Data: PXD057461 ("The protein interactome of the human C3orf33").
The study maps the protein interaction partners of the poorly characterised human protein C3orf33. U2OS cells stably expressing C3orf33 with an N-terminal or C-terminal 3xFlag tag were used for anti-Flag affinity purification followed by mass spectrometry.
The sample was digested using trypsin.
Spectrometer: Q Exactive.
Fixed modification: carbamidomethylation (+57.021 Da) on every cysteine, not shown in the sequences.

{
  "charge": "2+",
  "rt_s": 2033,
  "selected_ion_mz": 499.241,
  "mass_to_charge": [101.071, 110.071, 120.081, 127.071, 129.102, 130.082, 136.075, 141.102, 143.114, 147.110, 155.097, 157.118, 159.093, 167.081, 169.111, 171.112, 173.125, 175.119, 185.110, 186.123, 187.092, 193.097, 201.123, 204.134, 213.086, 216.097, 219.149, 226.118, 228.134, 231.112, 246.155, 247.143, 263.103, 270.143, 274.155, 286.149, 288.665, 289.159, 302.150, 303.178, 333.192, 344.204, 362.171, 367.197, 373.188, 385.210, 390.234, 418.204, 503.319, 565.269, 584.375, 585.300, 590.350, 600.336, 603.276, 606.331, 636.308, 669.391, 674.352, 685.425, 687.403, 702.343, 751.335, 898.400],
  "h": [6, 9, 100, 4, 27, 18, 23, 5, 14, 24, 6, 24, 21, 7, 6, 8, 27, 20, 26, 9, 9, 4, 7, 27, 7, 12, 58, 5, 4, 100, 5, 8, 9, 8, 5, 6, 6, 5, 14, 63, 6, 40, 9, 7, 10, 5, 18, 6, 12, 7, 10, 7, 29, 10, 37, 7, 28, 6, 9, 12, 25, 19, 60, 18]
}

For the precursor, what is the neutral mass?
996.467 Da; that is (m/z − 1.00728) times 2.

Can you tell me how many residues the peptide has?
Length: 8 residues.

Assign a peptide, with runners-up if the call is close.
{"VFDAFDQR": "99%"}

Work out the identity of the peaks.
120.081: imm F
303.178: y2
751.335: y6
219.149: a2
636.308: y5
175.119: y1
898.400: y7
362.171: b3
247.143: b2
565.269: y4
418.204: y3
101.071: imm Q
286.149: y2-NH3

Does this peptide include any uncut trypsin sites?
Count: 0.

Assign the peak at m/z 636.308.
At m/z 636.308: y5, corresponding to the last 5 residues (AFDQR), charge 1+.